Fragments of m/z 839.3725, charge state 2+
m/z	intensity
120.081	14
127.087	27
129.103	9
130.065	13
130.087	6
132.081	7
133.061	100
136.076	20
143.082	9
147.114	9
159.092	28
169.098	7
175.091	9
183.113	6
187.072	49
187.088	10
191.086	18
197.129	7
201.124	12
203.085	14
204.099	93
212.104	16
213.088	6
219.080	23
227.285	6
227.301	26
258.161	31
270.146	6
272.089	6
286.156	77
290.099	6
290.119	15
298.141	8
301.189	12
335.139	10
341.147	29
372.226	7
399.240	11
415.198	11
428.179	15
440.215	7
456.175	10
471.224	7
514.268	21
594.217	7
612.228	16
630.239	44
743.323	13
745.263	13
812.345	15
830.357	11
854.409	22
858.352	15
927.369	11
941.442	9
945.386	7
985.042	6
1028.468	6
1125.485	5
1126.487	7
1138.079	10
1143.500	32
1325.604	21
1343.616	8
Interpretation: VWLDPNESSDISMAN (99%)
PTMs: none; Precursor mass error: -2.8 ppm; Matched intensity: 70%; Cleavages seen: 10 of 14; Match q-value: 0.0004; Measured neutral mass: 1676.730 Da; Specificity: one end was not made by the enzyme; Stretches of unproven order: V1-W2, P5-E7, I11-S12
Peaks accounted for: 133.061 = y1+, 204.099 = y2+, 335.139 = y3+, 286.156 = b2+, 399.240 = b3+, 514.268 = b4+, 854.409 = b7+, 941.442 = b8+, 1028.468 = b9+, 1143.500 = b10+, 1343.616 = b12+, 187.072 = y2-NH3+, 1125.485 = b10-H2O+, 1325.604 = b12-H2O+, 258.161 = a2+, 175.091 = internal MA-CO, 183.113 = internal IS-H2O, 191.086 = internal SM-CO, 201.124 = internal IS, 203.085 = internal MA, 212.104 = internal PN, 213.088 = internal DP, 219.080 = internal SM, 272.089 = internal SSD-H2O, 290.099 = internal SSD, 290.119 = internal SMA, 341.147 = internal PNE, 415.198 = internal WLD, 428.179 = internal PNES, 440.215 = internal LDPN, 456.175 = internal DPNE, 630.239 = internal PNESSD, 159.092 = Imm-W, 1126.487 = b10-H2O+ iso1

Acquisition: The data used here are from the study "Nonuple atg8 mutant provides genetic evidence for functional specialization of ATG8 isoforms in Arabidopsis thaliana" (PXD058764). Species sampled: Arabidopsis thaliana. Experimental condition: strain: Col-0; material: seedlings, 7-day-old; extract: streptavidin pull-down of biotinylated proteins, on-bead trypsin digest. Proteolysis was carried out with trypsin. Measured on Orbitrap Exploris 480 (HCD).